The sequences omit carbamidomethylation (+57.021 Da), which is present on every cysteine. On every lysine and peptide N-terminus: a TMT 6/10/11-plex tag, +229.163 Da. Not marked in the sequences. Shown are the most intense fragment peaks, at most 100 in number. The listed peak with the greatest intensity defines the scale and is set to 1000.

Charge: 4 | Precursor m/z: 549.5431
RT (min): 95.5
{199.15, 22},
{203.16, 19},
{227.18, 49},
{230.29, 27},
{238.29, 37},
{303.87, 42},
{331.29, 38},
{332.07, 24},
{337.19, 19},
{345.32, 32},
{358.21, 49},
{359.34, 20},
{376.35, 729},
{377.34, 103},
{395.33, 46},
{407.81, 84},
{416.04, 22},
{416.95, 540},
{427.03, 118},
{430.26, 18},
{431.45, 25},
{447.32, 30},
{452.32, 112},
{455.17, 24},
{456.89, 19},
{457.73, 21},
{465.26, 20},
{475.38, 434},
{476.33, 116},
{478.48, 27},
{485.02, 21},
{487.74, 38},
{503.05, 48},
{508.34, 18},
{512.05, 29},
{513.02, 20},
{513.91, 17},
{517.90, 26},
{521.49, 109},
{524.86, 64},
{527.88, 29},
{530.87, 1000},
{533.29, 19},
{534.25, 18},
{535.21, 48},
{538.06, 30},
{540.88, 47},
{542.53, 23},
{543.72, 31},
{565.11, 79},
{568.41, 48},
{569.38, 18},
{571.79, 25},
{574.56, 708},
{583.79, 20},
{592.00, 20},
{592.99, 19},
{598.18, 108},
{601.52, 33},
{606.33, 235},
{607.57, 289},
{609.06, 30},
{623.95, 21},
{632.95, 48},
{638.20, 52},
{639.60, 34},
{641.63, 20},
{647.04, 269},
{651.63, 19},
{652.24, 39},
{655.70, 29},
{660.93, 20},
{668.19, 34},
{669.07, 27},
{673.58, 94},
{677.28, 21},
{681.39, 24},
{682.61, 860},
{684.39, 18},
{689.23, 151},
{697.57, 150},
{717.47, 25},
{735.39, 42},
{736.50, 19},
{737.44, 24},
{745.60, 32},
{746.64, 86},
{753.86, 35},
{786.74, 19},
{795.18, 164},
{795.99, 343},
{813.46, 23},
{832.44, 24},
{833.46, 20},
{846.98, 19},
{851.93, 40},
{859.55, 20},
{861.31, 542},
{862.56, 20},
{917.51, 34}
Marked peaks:
y1	376.35
y2	475.38
y3	606.33
y4	735.39
y5	832.44
y5++	416.95
y6++	452.32
y9+++	427.03
y10++	697.57
b3	689.23
b5	917.51
b8++	647.04
b9++	682.61
b11++	795.18
b11+++	530.87
b12++	861.31
b12+++	574.56
b13+++	607.57
b9-H2O++	673.58
y1 isotope	377.34
y2 isotope	476.33
y4 isotope	736.50
Possible identities:
1. SWWLDHTHAPEMVK 0.99
Mods: only the fixed ones | Formula: C96[13C]8H153N23[15N]2O25S | Calculated mass: 2194.1399 Da | Bonds covered: 9 of 13 | Taxon: Paratrimastix pyriformis | Precursor neutral mass: 2194.143 Da | Order not shown by the fragments: S1-W3, H6-H8

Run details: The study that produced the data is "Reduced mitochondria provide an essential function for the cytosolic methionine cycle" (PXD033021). This one is from Paratrimastix pyriformis. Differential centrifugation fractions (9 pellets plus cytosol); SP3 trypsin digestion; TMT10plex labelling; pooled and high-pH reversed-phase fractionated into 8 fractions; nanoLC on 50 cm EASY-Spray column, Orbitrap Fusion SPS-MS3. Experimental condition: material: cells; tmt channels: differential centrifugation subcellular fractions (LOPIT). The peptides result from digestion with trypsin. Tandem mass spectra were obtained on Orbitrap Fusion by means of CID fragmentation. Fragments were measured at unit resolution, so match them within 0.5 m/z.